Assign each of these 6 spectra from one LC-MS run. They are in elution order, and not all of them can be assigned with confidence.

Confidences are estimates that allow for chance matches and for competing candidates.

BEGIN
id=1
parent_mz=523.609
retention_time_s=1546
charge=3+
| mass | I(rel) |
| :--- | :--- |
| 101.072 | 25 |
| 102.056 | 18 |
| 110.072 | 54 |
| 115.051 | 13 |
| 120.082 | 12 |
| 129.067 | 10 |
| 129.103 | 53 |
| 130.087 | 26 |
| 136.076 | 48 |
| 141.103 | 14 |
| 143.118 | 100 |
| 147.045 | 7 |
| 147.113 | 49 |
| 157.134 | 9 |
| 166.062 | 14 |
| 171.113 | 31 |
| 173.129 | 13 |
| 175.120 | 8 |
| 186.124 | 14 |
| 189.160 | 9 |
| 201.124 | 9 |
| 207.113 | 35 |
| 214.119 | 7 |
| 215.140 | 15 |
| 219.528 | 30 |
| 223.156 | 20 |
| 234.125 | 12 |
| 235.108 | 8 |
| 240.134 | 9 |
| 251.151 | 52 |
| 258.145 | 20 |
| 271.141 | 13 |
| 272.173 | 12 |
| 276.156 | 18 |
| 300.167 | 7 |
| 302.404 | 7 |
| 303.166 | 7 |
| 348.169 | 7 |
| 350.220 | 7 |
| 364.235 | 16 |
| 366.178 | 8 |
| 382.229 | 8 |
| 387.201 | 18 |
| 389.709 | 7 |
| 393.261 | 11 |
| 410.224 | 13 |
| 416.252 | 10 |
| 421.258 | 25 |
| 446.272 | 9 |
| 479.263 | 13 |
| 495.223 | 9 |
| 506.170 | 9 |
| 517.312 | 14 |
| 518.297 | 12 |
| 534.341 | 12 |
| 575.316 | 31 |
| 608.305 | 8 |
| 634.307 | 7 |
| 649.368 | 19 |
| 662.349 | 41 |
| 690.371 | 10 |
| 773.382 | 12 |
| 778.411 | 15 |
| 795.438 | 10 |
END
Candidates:
#1 AVIHIDEQSGK(gg)EK with an M+1 precursor, 0.99
Calculated mass: 1566.8002 Da | Precursor neutral mass: 1567.805 Da (M+1 peak)
Matched peaks: 101.072 imm. Q, 102.056 imm. E, 110.072 imm. H, 129.103 y_1-H2O, 130.087 y_1-NH3, 143.118 a_2, 147.113 y_1, 171.113 b_2, 223.156 int(IH-CO), 251.151 int(IH), 258.145 y_2-H2O, 272.173 int(GK(gg)-CO), 276.156 y_2, 300.167 int(GK(gg)), 350.220 int(VIH), 364.235 int(IHI), 366.178 int(HID), 387.201 int(SGK(gg)), 389.709 b_7²⁺, 393.261 a_4, 421.258 b_4, 479.263 int(IHID), 495.223 int(HIDE), 518.297 y_3, 534.341 b_5, 575.316 y_4, 634.307 y_10-NH3²⁺, 649.368 b_6, 662.349 y_5, 773.382 y_6-NH3, 778.411 b_7

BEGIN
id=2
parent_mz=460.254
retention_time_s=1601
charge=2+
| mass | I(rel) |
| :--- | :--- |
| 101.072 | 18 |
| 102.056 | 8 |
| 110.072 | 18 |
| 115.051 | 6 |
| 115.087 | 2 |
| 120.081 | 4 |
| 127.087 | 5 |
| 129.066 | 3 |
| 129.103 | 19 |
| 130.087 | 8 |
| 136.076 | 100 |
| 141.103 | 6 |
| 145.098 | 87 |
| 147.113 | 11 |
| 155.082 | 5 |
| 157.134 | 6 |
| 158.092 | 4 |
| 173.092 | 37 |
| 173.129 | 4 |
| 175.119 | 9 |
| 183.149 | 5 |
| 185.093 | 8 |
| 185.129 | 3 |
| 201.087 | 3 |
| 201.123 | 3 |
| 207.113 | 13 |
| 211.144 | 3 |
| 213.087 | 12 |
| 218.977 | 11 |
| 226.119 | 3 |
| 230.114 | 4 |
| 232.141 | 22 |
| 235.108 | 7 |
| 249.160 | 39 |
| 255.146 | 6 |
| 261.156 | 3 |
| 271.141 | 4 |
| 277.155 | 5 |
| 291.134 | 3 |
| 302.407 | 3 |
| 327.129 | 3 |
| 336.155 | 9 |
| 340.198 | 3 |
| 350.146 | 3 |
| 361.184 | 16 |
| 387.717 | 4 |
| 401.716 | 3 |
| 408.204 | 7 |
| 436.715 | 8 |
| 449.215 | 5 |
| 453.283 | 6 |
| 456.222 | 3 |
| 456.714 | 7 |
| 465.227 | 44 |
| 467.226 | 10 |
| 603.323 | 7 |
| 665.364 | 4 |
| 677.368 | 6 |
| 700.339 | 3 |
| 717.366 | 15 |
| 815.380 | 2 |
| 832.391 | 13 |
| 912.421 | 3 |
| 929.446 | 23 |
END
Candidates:
#1 K(gg)PLPDHV, 0.55
#2 something unlisted, 0.45
Precursor neutral mass: 918.493 Da
Matched peaks: 110.072 imm. H, 255.146 y_2, 340.198 b_2, 401.716 b_6²⁺, 449.215 y_4-H2O, 453.283 b_3, 467.226 y_4, 665.364 b_5, 677.368 y_6

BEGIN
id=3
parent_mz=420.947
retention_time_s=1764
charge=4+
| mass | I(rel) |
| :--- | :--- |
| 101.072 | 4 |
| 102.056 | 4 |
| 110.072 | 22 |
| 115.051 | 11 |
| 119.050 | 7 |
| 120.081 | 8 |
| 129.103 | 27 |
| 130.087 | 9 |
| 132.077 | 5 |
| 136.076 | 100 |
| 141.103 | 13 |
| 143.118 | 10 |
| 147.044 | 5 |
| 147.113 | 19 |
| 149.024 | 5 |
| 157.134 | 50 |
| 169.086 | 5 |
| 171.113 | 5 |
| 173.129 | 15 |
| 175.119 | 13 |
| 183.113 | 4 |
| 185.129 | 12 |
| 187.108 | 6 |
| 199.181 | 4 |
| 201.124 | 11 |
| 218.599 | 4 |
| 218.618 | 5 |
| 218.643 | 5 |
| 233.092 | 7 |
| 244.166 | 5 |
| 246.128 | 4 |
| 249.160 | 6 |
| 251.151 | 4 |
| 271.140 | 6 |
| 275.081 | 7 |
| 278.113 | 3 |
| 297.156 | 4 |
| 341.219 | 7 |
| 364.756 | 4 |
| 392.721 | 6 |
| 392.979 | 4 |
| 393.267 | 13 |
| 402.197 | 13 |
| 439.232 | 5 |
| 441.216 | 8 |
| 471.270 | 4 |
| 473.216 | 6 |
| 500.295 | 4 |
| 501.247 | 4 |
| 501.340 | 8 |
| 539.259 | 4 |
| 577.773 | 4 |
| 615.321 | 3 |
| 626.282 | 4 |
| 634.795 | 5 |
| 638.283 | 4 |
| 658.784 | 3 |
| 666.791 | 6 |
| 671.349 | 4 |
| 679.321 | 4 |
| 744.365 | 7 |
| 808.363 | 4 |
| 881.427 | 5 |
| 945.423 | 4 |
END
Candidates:
#1 ALYNC(cam)IHEDM(ox)K(gg)R with an M+1 precursor, 0.65
#2 something unlisted, 0.35
Precursor neutral mass: 1679.759 Da (M+1 peak)
Matched peaks: 102.056 imm. E, 110.072 imm. H, 136.076 imm. Y, 157.134 a_2, 175.119 y_1, 185.129 b_2, 441.216 y_6-CH4SO²⁺, 473.216 y_6²⁺, 500.295 y_3-CH4SO, 615.321 y_4-CH4SO, 634.795 y_9-CH4SO²⁺, 666.791 y_9²⁺, 679.321 y_4, 744.365 y_5-CH4SO, 808.363 y_5, 881.427 y_6-CH4SO, 945.423 y_6

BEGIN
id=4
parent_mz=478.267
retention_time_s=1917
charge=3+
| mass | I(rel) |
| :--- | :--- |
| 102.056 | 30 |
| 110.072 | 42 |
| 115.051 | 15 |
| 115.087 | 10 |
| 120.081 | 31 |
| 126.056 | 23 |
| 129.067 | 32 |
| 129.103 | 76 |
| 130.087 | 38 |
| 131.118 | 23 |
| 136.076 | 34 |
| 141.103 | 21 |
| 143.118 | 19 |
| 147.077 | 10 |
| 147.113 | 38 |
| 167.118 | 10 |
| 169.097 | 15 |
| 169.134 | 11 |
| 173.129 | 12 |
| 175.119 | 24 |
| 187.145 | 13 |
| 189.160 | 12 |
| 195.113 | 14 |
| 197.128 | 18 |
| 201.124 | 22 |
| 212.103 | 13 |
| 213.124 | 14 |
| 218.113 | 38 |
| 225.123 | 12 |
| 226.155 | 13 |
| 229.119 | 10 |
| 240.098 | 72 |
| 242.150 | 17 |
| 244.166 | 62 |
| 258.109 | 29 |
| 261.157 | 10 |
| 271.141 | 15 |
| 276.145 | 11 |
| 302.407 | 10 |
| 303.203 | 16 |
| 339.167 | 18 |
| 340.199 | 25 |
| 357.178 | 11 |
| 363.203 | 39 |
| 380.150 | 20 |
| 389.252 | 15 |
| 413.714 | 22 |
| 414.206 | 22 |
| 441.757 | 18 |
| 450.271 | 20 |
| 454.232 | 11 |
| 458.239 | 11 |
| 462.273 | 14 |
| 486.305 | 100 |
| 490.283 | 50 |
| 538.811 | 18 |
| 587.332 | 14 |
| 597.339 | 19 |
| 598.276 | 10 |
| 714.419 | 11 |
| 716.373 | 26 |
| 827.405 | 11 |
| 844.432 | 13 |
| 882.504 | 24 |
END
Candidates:
#1 EQVPPPAVEPK(gg)K, 0.99
Calculated mass: 1431.7722 Da | Precursor neutral mass: 1431.779 Da
Matched peaks: 102.056 a_1, 129.103 y_1-H2O, 130.087 y_1-NH3, 147.113 y_1, 240.098 b_2-H2O, 258.109 b_2, 339.167 b_3-H2O, 357.178 b_3, 363.203 int(PPPA), 389.252 y_2, 441.757 y_7²⁺, 454.232 b_4, 462.273 int(PPPAV), 486.305 y_3, 490.283 y_8²⁺, 538.811 y_9²⁺, 597.339 y_4-H2O, 714.419 y_5, 882.504 y_7

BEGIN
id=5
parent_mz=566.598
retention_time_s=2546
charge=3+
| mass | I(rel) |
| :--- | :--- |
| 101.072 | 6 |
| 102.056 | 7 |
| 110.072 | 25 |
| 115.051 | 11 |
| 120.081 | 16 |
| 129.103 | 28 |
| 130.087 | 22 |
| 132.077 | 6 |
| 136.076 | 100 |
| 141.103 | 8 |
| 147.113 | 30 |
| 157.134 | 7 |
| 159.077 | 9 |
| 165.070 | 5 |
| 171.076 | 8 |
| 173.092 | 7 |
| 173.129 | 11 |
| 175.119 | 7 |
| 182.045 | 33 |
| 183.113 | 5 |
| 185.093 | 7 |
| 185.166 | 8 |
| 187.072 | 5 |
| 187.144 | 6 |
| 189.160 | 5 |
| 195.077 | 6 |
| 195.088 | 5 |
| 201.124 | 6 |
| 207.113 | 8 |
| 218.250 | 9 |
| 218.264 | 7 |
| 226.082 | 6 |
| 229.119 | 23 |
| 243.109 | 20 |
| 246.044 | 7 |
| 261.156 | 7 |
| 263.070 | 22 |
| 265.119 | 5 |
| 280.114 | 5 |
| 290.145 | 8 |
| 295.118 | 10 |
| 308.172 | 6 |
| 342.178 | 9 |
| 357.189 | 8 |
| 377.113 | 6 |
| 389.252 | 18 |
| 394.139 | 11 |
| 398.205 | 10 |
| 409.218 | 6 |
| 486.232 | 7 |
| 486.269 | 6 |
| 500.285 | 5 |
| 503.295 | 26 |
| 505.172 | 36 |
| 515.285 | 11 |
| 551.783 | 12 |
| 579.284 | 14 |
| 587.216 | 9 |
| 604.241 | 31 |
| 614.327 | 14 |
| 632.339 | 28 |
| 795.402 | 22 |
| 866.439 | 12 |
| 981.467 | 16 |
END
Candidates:
#1 DM(ox)NQVLDAYENK(gg)K, 0.99
Calculated mass: 1696.7726 Da | Precursor neutral mass: 1696.772 Da
Matched peaks: 101.072 imm. Q, 102.056 imm. E, 129.103 y_1-H2O, 130.087 y_1-NH3, 136.076 imm. Y, 147.113 y_1, 159.077 int(DA-CO), 187.072 int(DA), 201.124 int(LD-CO), 229.119 int(LD), 243.109 int(NQ), 263.070 b_2, 342.178 int(NQV), 357.189 int(NK(gg)), 377.113 b_3, 389.252 y_2, 398.205 y_5²⁺, 486.232 int(ENK(gg)), 486.269 y_3-NH3, 503.295 y_3, 505.172 b_4, 587.216 b_5-NH3, 604.241 b_5, 614.327 y_4-H2O, 632.339 y_4, 795.402 y_5, 866.439 y_6, 981.467 y_7

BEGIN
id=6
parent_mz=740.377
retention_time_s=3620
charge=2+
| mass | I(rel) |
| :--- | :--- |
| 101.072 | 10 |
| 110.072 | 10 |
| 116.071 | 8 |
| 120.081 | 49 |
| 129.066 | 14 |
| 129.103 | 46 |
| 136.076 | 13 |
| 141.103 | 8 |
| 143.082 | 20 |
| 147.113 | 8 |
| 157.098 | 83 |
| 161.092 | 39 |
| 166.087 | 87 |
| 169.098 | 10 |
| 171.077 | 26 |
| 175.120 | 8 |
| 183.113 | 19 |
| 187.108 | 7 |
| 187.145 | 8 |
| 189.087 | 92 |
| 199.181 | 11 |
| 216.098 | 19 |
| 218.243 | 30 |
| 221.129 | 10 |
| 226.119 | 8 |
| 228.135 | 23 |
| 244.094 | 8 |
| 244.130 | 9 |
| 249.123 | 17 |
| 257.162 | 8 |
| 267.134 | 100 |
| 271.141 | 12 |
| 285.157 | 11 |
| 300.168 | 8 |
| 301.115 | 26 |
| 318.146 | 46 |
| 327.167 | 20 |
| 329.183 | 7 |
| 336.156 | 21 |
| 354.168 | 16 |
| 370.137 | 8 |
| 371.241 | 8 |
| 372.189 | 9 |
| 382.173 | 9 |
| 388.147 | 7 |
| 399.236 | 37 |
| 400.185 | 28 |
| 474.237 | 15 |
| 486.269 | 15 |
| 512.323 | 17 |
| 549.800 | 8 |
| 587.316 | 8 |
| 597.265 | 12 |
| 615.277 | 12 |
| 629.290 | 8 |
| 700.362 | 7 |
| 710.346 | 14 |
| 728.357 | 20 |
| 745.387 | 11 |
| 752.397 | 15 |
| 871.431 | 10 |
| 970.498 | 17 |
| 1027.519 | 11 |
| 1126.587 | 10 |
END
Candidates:
#1 VGAGDSQLK(gg)GVSTF, 0.99
Calculated mass: 1478.7365 Da | Precursor neutral mass: 1478.739 Da
Matched peaks: 101.072 imm. Q, 120.081 imm. F, 129.066 int(GA), 129.103 a_2, 157.098 b_2, 161.092 int(ST-CO), 166.087 y_1, 169.098 int(VS-H2O), 171.077 int(ST-H2O), 187.108 int(VS), 189.087 int(ST), 216.098 int(SQ), 226.119 int(GVS-H2O), 228.135 b_3, 244.094 int(AGD), 244.130 int(GVS), 249.123 y_2-H2O, 257.162 a_4, 267.134 y_2, 285.157 b_4, 300.168 int(K(gg)G), 301.115 int(GAGD), 329.183 int(SQL), 336.156 y_3-H2O, 354.168 y_3, 372.189 a_5, 382.173 b_5-H2O, 388.147 int(GDSQ), 399.236 int(K(gg)GV), 400.185 b_5, 486.269 int(K(gg)GVS), 512.323 int(LK(gg)GV), 597.265 b_7-H2O, 615.277 b_7, 700.362 a_8, 710.346 b_8-H2O, 728.357 b_8, 752.397 y_6, 970.498 b_9, 1027.519 b_10, 1126.587 b_11

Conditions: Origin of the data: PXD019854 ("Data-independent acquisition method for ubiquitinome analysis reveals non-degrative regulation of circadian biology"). The sample material stems from Homo sapiens. Sample conditions: strain: U2OS; material: cells; treatment: MG132 (proteasome inhibitor); dose: 10 µM; time: 4 h; medium: DMEM with 10% fetal bovine serum; extract: diGly (K-ε-GG) antibody enrichment; fraction: pool P1. The digest was prepared with trypsin. The fragmentation method was HCD, and the measurements were made on Q Exactive.